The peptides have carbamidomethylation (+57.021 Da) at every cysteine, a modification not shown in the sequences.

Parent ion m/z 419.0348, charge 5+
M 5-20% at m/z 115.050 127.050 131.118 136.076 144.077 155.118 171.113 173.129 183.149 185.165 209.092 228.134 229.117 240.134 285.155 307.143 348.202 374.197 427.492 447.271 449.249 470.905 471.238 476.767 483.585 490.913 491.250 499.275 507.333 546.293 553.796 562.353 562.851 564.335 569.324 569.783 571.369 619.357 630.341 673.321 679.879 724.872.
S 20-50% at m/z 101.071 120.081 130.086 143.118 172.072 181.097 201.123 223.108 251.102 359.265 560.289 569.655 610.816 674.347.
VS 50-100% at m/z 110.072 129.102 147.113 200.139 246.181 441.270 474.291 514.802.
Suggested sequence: NGLTPLHVAVHHNNLDIVK, 0.99
Modifications: none
Monoisotopic mass: 2090.1385 Da
Mass error: -0.4 ppm
Share of listed intensity explained: 44%
From protein: Ankyrin-1 (Ank1, Q02357)
Organism: Mus musculus
Fragment annotation:
ion	m/z
immonium H	110.072
y1-H2O	129.102
y1-NH3	130.086
a2	144.077
y1	147.113
b2	172.072
y2	246.181
b3	285.155
internal PLH	348.202
y3	359.265
internal LDIV	441.270
internal PLHV	447.271
internal TPLH	449.249
y4	474.291
y8^2+	476.767
y13^3+	499.275
y15^3+	569.324
y15^3+ M+1	569.655
y11^2+	630.341
y12^2+	679.879

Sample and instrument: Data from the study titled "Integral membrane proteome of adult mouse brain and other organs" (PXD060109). The sample derives from Mus musculus. Proteolytic enzyme: trypsin.